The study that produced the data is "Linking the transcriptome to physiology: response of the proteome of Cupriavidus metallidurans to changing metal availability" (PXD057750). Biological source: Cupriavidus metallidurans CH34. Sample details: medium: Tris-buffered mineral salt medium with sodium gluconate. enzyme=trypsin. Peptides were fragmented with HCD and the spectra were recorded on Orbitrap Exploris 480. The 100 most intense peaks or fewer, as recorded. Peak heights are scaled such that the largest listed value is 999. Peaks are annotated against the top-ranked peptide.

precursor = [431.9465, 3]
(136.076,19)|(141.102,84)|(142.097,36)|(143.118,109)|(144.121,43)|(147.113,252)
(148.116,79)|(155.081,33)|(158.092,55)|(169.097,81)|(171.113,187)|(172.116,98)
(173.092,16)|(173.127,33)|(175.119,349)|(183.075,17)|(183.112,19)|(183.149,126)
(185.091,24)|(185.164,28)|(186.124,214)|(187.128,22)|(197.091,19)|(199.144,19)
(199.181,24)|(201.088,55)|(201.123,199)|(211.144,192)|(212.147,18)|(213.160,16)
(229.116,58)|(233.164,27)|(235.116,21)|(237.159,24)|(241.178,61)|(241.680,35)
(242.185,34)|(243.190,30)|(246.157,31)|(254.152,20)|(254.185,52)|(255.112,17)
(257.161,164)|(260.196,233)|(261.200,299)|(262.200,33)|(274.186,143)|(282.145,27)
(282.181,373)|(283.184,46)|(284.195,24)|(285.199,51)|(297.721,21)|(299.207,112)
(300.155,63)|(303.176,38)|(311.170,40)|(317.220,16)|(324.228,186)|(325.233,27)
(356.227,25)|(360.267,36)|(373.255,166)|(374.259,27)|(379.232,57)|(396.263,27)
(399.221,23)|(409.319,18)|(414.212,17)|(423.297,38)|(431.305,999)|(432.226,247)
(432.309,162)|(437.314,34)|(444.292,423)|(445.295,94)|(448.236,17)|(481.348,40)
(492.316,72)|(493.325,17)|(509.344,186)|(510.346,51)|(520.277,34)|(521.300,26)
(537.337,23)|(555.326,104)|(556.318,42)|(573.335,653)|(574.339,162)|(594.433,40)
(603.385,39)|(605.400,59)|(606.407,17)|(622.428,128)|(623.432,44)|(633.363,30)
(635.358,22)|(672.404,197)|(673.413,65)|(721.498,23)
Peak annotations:
y(1): 175.12
y(2): 274.19
y(3): 373.26
y(4): 444.29
y(5): 573.34
y(6): 672.40
b(2): 299.21
b(3): 396.26
b(4): 509.34
b(5): 622.43
b(6): 721.50
y(1)-NH3: 158.09
y(2)-NH3: 257.16
y(3)-NH3: 356.23
y(5)-H2O: 555.33
b(2)-NH3: 282.18
b(2)-H2O^2+: 141.10
b(3)-NH3: 379.23
b(4)-NH3: 492.32
b(5)-NH3: 605.40
a(4): 481.35
a(5): 594.43
internal AV-CO: 143.12
internal AV: 171.11
internal EA-CO: 173.09
internal EA-H2O: 183.08
internal PI-CO: 183.15
internal LV-CO: 185.16
internal VV: 199.14
internal EA: 201.09
internal VE-CO: 201.12
internal PI: 211.14
internal LV: 213.16
internal VE: 229.12
internal VEA-H2O: 282.15
internal VEA: 300.16
internal PIL: 324.23
internal VEAV: 399.22
internal PILV: 423.30
internal PI isotope: 212.15
b(2)-NH3 isotope: 283.18
internal PIL isotope: 325.23
y(3) isotope: 374.26
y(4) isotope: 445.30
b(4) isotope: 510.35
y(5) isotope: 574.34
b(5)-NH3 isotope: 606.41
b(5) isotope: 623.43
y(6) isotope: 673.41
Top candidate: LK[+57.0215]PILVEAVVR - 45%; or [+57.0215]-LKPILVEAVVR - 45%
Localization is not certain.
From protein: Phosphoribosylaminoimidazole-succinocarboxamide synthase (purC, Q1LR36)
Protein's organism: Cupriavidus metallidurans